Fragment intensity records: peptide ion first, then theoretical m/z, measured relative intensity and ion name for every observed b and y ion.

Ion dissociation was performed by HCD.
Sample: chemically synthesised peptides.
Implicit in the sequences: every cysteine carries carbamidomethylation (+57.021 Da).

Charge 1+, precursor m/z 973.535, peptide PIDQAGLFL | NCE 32
211.14 | 28.00 (b2)
279.17 | 13.00 (y2)
326.17 | 100.00 (b3)
454.23 | 87.99 (b4)
520.31 | 2.00 (y5)
525.27 | 54.98 (b5)
582.29 | 50.98 (b6)
648.37 | 2.00 (y6)
695.37 | 36.01 (b7)
842.44 | 15.00 (b8)

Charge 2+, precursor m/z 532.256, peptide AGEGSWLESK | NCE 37
129.07 | 64.99 (b2)
147.11 | 26.00 (y1)
234.14 | 100.00 (y2)
258.11 | 12.00 (b3)
315.13 | 2.00 (b4)
331.68 | 3.00 (y5 2+)
363.19 | 58.01 (y3)
375.20 | 2.00 (y6 2+)
476.27 | 77.00 (y4)
662.35 | 37.01 (y5)
749.38 | 25.00 (y6)
806.40 | 93.02 (y7)
935.45 | 14.00 (y8)
992.47 | 26.00 (y9)

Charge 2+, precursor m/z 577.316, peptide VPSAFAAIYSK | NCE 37
147.11 | 25.00 (y1)
197.13 | 28.00 (b2)
234.14 | 64.01 (y2)
284.16 | 9.00 (b3)
355.20 | 6.00 (b4)
397.21 | 96.00 (y3)
400.22 | 2.00 (y7 2+)
502.27 | 2.00 (b5)
510.29 | 36.01 (y4)
527.78 | 37.99 (y10 2+)
573.30 | 2.00 (b6)
581.33 | 39.99 (y5)
644.34 | 5.00 (b7)
652.37 | 52.98 (y6)
757.42 | 2.00 (b8)
799.43 | 45.00 (y7)
870.47 | 49.00 (y8)
957.50 | 100.00 (y9)
1054.56 | 12.00 (y10)

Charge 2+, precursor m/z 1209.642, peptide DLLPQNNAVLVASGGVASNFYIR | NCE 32
175.12 | 18.99 (y1)
229.12 | 21.00 (b2)
288.20 | 5.00 (y2)
342.20 | 4.00 (b3)
439.26 | 2.00 (b4)
451.27 | 8.00 (y3)
598.33 | 6.00 (y4)
681.36 | 2.00 (b6)
712.38 | 6.00 (y5)
795.40 | 2.00 (b7)
799.41 | 12.00 (y6)
866.44 | 5.00 (b8)
870.45 | 21.00 (y7)
926.49 | 3.00 (y18 2+)
965.51 | 5.00 (b9)
969.52 | 4.00 (y8)
1026.54 | 11.00 (y9)
1039.04 | 13.00 (y20 2+)
1078.59 | 2.00 (b10)
1083.56 | 28.00 (y10)
1095.59 | 2.00 (y21 2+)
1170.59 | 50.00 (y11)
1177.66 | 3.00 (b11)
1241.63 | 100.00 (y12)
1340.70 | 50.00 (y13)
1453.78 | 66.99 (y14)
1552.85 | 21.00 (y15)
1623.89 | 10.00 (y16)
1737.93 | 6.00 (y17)
1851.97 | 7.00 (y18)

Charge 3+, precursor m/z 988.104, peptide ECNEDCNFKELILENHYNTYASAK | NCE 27
147.11 | 41.99 (y1)
218.15 | 38.99 (y2)
290.08 | 66.99 (b2)
305.18 | 62.99 (y3)
376.22 | 39.99 (y4)
527.75 | 34.01 (y9 2+)
533.17 | 15.00 (b4)
539.28 | 18.99 (y5)
584.77 | 58.01 (y10 2+)
648.19 | 22.00 (b5)
649.29 | 30.00 (y11 2+)
663.74 | 27.00 (b10 2+)
705.84 | 81.98 (y12 2+)
720.28 | 22.00 (b11 2+)
754.37 | 48.00 (y7)
762.38 | 28.00 (y13 2+)
818.92 | 22.00 (y14 2+)
883.44 | 41.99 (y15 2+)
917.44 | 100.00 (y8)
947.49 | 34.01 (y16 2+)
1021.02 | 22.00 (y17 2+)
1023.44 | 28.00 (b16 2+)
1054.50 | 48.00 (y9)
1069.33 | 16.00 (b8)
1078.04 | 39.99 (y18 2+)
1158.06 | 54.98 (y19 2+)
1168.54 | 52.00 (y10)
1212.52 | 11.00 (b19 2+)
1215.57 | 87.01 (y20 2+)
1280.09 | 42.99 (y21 2+)
1297.58 | 50.98 (y11)
1326.47 | 11.00 (b10)
1329.57 | 37.01 (b21 2+)
1337.12 | 91.99 (y22 2+)
1408.60 | 13.00 (b23 2+)
1410.66 | 38.99 (y12)
1439.56 | 10.00 (b11)
1523.75 | 18.99 (y13)
1552.64 | 12.00 (b12)

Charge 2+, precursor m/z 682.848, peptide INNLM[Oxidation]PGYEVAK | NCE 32
147.11 | 6.00 (y1)
218.15 | 9.00 (y2)
228.13 | 31.01 (b2)
317.22 | 7.00 (y3)
342.18 | 37.99 (b3)
382.20 | 3.00 (y7 2+)
446.26 | 6.00 (y4)
455.26 | 9.00 (b4)
455.72 | 2.00 (y8 2+)
602.30 | 5.00 (b5)
609.32 | 3.00 (y5)
666.35 | 7.00 (y6)
763.40 | 100.00 (y7)
910.43 | 22.00 (y8)
1023.52 | 8.00 (y9)
1137.56 | 7.00 (y10)
1251.60 | 2.00 (y11)

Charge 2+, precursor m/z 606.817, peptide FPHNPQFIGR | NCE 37
175.12 | 15.00 (y1)
232.14 | 3.00 (y2)
245.13 | 3.00 (b2)
345.22 | 2.00 (y3)
359.21 | 2.00 (y6 2+)
382.19 | 6.00 (b3)
484.76 | 8.00 (y8 2+)
492.29 | 5.00 (y4)
496.23 | 4.00 (b4)
533.28 | 3.00 (y9 2+)
620.35 | 4.00 (y5)
717.40 | 100.00 (y6)
831.45 | 46.00 (y7)
968.51 | 21.00 (y8)
1065.56 | 2.00 (y9)

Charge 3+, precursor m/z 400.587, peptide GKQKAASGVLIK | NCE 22
147.11 | 100.00 (y1)
186.12 | 52.93 (b2)
187.14 | 10.30 (y3 2+)
257.16 | 29.42 (b5 2+)
260.20 | 41.19 (y2)
292.68 | 54.39 (b6 2+)
314.18 | 16.17 (b3)
336.20 | 20.59 (b7 2+)
373.28 | 26.46 (y3)
414.24 | 29.42 (b9 2+)
442.28 | 13.23 (b4)
443.79 | 17.65 (y9 2+)
470.78 | 79.39 (b10 2+)
507.82 | 86.77 (y10 2+)
513.31 | 22.06 (b5)
527.32 | 23.54 (b11 2+)
529.37 | 51.46 (y5)
584.35 | 17.65 (b6)
616.40 | 75.00 (y6)
687.44 | 35.30 (y7)
728.40 | 13.23 (b8)
758.48 | 27.93 (y8)
827.47 | 11.77 (b9)
940.56 | 29.42 (b10)

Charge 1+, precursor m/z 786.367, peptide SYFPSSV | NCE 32
118.09 | 1.00 (y1)
205.12 | 14.00 (y2)
251.10 | 23.00 (b2)
292.15 | 12.00 (y3)
389.20 | 100.00 (y4)
398.17 | 5.00 (b3)
536.27 | 20.00 (y5)

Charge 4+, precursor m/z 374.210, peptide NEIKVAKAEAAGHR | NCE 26
156.59 | 15.00 (y2 2+)
175.12 | 32.50 (y1)
185.10 | 16.25 (y3 2+)
220.62 | 17.50 (y4 2+)
237.79 | 5.00 (y7 3+)
243.14 | 2.50 (b4 2+)
244.09 | 25.00 (b2)
256.14 | 16.25 (y5 2+)
280.49 | 6.25 (y8 3+)
304.17 | 27.49 (y9 3+)
312.18 | 16.25 (y2)
320.66 | 7.50 (y6 2+)
337.19 | 42.50 (y10 3+)
356.18 | 36.25 (y7 2+)
357.18 | 12.50 (b3)
369.20 | 92.48 (y3)
379.89 | 46.24 (y11 3+)
417.58 | 78.76 (y12 3+)
420.23 | 42.50 (y8 2+)
440.24 | 60.01 (y4)
455.75 | 63.77 (y9 2+)
460.60 | 41.26 (y13 3+)
505.28 | 100.00 (y10 2+)
511.27 | 51.27 (y5)
527.80 | 5.00 (b10 2+)
569.33 | 50.00 (y11 2+)
584.34 | 2.50 (b5)
625.87 | 7.50 (y12 2+)
640.32 | 20.00 (y6)
655.38 | 3.75 (b6)
711.35 | 25.00 (y7)
839.45 | 3.75 (y8)
910.49 | 3.75 (y9)